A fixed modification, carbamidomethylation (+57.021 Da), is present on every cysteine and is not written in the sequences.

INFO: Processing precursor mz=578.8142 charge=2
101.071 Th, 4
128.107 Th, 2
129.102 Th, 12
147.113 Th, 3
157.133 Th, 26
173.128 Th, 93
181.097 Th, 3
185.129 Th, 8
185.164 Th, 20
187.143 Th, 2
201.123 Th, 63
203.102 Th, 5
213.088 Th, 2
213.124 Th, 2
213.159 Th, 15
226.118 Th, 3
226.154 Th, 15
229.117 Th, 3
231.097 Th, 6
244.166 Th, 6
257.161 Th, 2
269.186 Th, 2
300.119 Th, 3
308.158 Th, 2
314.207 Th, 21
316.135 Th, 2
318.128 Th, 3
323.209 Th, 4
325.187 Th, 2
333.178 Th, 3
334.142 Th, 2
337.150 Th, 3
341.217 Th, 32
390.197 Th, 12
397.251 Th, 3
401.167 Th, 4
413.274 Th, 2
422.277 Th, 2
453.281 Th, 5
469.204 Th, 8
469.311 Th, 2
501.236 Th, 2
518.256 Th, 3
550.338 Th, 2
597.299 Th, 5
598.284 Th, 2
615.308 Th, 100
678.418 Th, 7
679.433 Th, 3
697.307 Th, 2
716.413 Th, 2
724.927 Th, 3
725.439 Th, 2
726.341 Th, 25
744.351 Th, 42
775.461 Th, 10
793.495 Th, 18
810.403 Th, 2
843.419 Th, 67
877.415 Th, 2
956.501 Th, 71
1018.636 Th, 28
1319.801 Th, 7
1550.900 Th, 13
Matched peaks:
147.113 → y1 +K
333.178 → y3 +GE
390.197 → y4 +G
518.256 → y5 +Q
615.308 → y6 +P
308.158 → y6 2+
744.351 → y7 +E
843.419 → y8 +V
956.501 → y9 +I
201.123 → b2 +TV
314.207 → b3 +I
413.274 → b4 +V
129.102 → y1-H2O
597.299 → y6-H2O
598.284 → y6-NH3
726.341 → y7-H2O
173.128 → a2
185.164 → internal-VI-CO
213.159 → internal-VI
226.118 → internal-PQ
229.117 → internal-VE
469.204 → internal-PQGGE
101.071 → immonium Q
Possible identities:
1. TVIVEPQGGEK	0.99
Molecular formula: C50H85N13O18; Calculated mass: 1155.6136 Da; Mass error: +0.3 ppm; Matched intensity: 70%; Stretches of unproven order: T1-V2, G9-E10

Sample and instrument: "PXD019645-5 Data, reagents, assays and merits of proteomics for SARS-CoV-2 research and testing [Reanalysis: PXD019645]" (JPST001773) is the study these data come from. The digestion used trypsin. These spectra were measured on Orbitrap Fusion Lumos.